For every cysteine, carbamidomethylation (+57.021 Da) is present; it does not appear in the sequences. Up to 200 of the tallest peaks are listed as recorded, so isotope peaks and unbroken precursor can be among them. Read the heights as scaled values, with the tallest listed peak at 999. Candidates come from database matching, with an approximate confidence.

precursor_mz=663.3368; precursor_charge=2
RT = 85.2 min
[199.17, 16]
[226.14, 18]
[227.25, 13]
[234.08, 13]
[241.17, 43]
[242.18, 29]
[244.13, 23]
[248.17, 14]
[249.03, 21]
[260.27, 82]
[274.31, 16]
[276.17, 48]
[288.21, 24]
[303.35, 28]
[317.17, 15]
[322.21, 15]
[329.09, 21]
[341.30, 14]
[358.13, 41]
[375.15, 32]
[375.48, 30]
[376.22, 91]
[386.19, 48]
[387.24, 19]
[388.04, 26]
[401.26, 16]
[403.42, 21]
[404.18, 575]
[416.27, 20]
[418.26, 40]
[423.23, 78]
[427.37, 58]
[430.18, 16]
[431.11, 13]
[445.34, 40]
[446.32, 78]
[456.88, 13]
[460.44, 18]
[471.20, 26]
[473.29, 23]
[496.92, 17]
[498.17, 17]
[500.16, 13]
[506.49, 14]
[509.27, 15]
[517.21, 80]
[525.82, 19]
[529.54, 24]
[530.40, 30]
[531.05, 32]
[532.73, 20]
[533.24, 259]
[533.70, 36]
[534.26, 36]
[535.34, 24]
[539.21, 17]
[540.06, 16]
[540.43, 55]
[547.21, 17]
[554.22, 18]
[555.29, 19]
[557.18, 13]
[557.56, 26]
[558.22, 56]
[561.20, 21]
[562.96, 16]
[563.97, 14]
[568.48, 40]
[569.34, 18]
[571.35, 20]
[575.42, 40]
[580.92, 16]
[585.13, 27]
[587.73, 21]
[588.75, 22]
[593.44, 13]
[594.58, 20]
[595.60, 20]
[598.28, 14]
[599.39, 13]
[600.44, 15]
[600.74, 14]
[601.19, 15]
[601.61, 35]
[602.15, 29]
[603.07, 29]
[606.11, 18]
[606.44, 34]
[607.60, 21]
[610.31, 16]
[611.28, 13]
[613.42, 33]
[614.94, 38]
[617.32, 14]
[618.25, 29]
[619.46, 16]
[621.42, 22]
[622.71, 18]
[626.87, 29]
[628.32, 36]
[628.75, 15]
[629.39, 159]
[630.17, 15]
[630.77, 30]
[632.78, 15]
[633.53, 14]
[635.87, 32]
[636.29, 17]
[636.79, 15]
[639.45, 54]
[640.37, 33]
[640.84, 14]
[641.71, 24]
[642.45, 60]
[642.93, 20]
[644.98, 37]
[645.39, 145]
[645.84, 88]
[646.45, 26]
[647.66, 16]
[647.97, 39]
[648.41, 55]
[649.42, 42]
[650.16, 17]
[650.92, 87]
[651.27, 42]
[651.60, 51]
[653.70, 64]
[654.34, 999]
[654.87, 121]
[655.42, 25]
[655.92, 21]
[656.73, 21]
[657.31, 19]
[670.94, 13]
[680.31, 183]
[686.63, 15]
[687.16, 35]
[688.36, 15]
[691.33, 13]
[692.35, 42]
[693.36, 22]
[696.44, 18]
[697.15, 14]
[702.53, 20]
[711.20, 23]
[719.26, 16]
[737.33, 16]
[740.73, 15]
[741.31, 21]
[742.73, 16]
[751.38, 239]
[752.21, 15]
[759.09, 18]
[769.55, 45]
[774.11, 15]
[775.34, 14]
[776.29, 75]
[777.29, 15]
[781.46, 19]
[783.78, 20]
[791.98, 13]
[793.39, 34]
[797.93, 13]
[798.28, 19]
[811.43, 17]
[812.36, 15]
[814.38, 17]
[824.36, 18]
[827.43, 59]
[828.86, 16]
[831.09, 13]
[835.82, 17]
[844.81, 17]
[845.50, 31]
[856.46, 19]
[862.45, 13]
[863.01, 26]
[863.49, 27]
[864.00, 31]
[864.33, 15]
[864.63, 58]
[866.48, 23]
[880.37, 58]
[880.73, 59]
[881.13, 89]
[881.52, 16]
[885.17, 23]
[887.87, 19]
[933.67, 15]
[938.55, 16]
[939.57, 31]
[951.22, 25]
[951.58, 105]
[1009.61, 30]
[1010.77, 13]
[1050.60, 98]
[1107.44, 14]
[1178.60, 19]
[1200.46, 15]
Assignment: QFVSLAFSPDSK (99%)
Calculated mass: 1324.6663 Da
Precursor error: -5.5 ppm
Matched intensity: 32%
Cleavages seen: 6 of 11
From protein: EML-like second beta-propeller domain-containing protein (AB1Y20_022749, A0AB34JKH3)
Residues: 111-122
Species: Prymnesium parvum
Residues whose order the peaks leave open: Q1-F2, S4-L5, P9-K12
Peaks accounted for: y4 = 446.32 | y5 = 533.24 | y6 = 680.31 | y7 = 751.38 | y7^2 = 376.22 | y9 = 951.58 | y10 = 1050.60 | b2 = 276.17 | b3 = 375.15 | b5 = 575.42 | b7 = 793.39 | b8 = 880.37 | b3-NH3 = 358.13 | b4-NH3 = 445.34 | b6-H2O = 628.32 | b6-NH3 = 629.39 | b8-NH3 = 863.49 | precursor-H2O^2 = 654.34 | y7 iso1 = 752.21

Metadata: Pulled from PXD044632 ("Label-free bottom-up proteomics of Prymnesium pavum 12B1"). The sample originates from Prymnesium parvum. Proteolytic enzyme: trypsin. The mass spectrometer used was Orbitrap Fusion, with CID as the fragmentation method. Fragments were measured at unit resolution, so match them within 0.5 m/z.